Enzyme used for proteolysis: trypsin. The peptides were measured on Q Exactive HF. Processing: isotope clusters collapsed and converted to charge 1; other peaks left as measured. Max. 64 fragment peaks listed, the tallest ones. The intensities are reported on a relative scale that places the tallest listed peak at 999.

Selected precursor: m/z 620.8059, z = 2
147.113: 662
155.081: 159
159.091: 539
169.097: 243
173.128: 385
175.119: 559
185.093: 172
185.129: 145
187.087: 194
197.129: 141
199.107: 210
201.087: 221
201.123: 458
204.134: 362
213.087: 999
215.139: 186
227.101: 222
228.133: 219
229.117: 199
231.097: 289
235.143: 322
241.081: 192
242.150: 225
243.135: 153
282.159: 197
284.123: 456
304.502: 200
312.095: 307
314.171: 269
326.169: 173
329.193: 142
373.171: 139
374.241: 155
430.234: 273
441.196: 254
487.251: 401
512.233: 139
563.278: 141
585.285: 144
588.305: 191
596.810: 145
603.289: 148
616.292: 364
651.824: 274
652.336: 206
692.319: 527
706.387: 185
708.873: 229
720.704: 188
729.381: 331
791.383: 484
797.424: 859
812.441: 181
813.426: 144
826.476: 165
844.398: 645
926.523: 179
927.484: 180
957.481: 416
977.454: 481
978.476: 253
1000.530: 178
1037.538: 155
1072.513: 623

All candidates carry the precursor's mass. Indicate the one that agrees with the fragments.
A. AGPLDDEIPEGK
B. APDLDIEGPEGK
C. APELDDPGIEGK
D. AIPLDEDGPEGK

APDLDIEGPEGK, labeled B.

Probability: 0.99
Assigned peaks:
147.113	y1+
169.097	b2+
204.134	y2+
284.123	b3+
326.169	internal-PDL
430.234	y4+
441.196	internal-PDLD
487.251	y5+
512.233	b5+
585.285	y11++
616.292	y6+
729.381	y7+
844.398	y8+
957.481	y9+
1072.513	y10+